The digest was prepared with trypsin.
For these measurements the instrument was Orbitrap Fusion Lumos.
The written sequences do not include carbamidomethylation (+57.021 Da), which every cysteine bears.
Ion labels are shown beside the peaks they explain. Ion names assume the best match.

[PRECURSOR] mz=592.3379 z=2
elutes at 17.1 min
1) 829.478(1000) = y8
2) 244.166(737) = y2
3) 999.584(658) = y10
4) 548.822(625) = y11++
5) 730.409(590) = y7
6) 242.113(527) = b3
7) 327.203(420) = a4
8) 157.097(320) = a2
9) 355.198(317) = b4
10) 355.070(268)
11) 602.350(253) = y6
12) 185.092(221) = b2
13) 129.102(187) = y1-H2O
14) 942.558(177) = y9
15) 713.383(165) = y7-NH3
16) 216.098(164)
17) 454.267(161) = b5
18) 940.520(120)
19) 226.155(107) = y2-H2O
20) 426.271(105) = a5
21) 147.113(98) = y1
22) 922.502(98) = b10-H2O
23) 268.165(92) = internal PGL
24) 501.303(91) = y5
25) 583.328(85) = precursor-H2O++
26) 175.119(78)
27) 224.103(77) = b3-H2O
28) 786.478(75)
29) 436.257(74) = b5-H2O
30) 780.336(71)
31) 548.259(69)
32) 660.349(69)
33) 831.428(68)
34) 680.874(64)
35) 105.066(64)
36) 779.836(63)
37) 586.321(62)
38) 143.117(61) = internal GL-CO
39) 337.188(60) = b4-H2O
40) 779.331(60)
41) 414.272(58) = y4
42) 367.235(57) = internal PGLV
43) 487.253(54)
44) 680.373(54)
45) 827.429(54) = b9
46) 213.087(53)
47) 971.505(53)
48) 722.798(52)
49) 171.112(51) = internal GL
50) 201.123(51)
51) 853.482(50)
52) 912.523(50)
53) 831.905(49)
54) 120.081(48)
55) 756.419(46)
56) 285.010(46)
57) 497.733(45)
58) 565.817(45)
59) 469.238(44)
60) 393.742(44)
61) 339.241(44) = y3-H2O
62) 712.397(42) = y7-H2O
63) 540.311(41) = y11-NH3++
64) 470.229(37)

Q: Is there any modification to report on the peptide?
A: None.

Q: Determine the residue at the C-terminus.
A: K, lysine.

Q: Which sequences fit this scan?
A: SPGLVQTSGLPK
Estimated confidence: 0.99
Close rivals: none

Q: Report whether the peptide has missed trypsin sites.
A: Zero missed sites.

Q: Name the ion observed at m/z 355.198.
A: For m/z 355.198, the assignment is b4: the first 4 residues (SPGL), charge 1+.

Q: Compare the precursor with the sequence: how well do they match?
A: The computed m/z is 592.3377; the error is therefore +0.3 ppm.